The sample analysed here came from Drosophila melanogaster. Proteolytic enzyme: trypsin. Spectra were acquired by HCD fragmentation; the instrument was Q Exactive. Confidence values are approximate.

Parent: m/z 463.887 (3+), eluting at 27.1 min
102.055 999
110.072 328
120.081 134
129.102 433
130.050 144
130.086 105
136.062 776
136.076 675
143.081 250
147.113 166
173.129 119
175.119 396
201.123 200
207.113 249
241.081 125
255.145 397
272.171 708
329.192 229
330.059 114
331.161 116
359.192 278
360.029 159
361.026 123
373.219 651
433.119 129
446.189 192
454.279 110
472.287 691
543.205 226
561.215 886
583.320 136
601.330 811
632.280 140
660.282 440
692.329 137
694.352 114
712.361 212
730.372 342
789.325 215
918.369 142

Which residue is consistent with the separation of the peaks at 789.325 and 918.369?
Between the peaks lies a gap of 129.044, matching glutamate (E), for which the residue mass is 129.043.

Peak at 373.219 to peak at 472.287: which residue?
The separation is 99.068, consistent with valine (V) at residue mass 99.068.

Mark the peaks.
* 102.055 = E immonium
* 173.129 = int VT-CO
* 175.119 = y(1)
* 201.123 = int VT
* 255.145 = y(2)-NH3
* 272.171 = y(2)
* 331.161 = b(3)
* 373.219 = y(3)
* 433.119 = int SDDD
* 446.189 = b(4)
* 454.279 = y(4)-H2O
* 472.287 = y(4)
* 543.205 = b(5)-H2O
* 561.215 = b(5)
* 583.320 = y(5)-H2O
* 601.330 = y(5)
* 660.282 = b(6)
* 712.361 = y(6)-H2O
* 730.372 = y(6)
* 789.325 = b(7)
* 918.369 = b(8)

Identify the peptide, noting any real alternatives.
KSDDDVEEVTPR
Certainty: confident

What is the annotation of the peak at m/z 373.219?
Assignment for m/z 373.219: y(3), i.e. the last 3 residues (TPR), charge 1+.

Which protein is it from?
DNA topoisomerase 2 (Top2, P15348), residues 1343 to 1354.

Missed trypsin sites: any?
Missed cleavages: 1; C-terminal to K1.